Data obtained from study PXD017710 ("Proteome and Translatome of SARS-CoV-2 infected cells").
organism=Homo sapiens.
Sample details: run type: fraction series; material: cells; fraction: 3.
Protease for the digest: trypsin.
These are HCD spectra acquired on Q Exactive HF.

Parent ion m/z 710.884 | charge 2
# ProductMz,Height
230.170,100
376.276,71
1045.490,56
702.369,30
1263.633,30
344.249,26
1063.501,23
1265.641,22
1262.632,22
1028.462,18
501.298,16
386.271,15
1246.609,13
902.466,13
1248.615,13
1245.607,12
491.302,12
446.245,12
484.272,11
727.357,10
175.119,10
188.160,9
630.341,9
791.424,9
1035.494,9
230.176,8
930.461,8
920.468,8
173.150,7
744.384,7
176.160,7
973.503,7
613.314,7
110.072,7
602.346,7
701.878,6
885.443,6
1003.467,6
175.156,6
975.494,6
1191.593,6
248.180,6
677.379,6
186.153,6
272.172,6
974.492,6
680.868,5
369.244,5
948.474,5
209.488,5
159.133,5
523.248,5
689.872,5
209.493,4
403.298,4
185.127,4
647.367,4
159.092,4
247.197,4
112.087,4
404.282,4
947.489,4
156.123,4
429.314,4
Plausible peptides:
#1 (tmt)-RDENWDK(tmt) (0.99)
Mods: a TMT 6/10/11-plex tag on the N-terminus and a TMT 6/10/11-plex tag on K7
Molecular formula: C56[13C]8H99N15[15N]2O19
Calculated mass: 1419.7512 Da
Share of listed intensity explained: 56%
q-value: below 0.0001
Protein: Synapse-associated protein 1 (SYAP1, Q96A49)
Position in protein: 336-342
Neutral mass: 1419.753 Da
Interpreted peaks: 112.087 immonium R-NH3 | 159.092 immonium W | 230.170 intact tag | 376.276 y1 | 386.271 b1 | 484.272 b2-NH3 | 491.302 y2 | 501.298 b2 | 523.248 b6++ | 602.346 a3 | 613.314 b3-NH3 | 630.341 b3 | 677.379 y3 | 701.878 parent-H2O++ | 702.369 parent-NH3++ | 727.357 b4-NH3 | 744.384 b4 | 791.424 y4 | 902.466 a5 | 920.468 y5 | 930.461 b5 | 1028.462 b6-NH3 | 1035.494 y6 | 1045.490 b6